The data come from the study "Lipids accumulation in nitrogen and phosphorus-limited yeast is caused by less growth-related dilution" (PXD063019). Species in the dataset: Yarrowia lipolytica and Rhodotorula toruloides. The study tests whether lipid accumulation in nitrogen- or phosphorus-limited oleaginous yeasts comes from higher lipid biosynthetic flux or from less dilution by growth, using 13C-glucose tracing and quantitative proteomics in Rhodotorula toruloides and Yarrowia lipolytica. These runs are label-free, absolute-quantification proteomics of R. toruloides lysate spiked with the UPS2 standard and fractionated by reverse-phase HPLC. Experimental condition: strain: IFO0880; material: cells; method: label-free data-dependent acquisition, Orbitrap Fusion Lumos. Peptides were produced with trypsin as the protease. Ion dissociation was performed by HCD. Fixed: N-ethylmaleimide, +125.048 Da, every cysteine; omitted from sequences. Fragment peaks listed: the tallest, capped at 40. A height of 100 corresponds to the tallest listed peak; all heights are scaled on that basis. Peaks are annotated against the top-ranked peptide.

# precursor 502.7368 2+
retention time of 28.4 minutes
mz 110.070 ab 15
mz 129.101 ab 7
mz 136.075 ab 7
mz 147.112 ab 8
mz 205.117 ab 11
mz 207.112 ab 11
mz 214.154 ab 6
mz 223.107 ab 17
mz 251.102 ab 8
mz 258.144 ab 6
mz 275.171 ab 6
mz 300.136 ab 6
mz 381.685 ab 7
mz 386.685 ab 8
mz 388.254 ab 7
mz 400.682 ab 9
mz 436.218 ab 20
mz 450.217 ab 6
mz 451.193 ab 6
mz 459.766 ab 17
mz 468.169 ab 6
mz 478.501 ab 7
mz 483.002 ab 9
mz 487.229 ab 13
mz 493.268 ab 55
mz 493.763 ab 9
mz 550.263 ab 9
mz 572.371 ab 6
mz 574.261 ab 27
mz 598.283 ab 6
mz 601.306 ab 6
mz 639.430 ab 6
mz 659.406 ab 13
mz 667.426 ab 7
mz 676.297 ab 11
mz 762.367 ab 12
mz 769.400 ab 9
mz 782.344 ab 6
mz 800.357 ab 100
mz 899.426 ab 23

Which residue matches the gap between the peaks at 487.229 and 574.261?
Observed 87.032, residue mass 87.032, matched to serine (S).

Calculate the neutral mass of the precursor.
Subtract 1.00728 from the m/z and multiply the result by 2: 1003.459 Da.

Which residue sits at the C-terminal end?
Serine (S)

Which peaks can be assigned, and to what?
y2 +VS (205.117), b2 +SY (251.102), b4 +VH (487.229), b5 +S (574.261), b7 +PE (800.357), b7++ (400.682), b8 +V (899.426), b8++ (450.217), b7-H2O (782.344), a2 (223.107), internal HSPE (451.193), immonium H (110.070), immonium Y (136.075)

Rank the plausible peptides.
SYVHSPEVS
Assignment confidence: 98%
Other possibilities: none in contention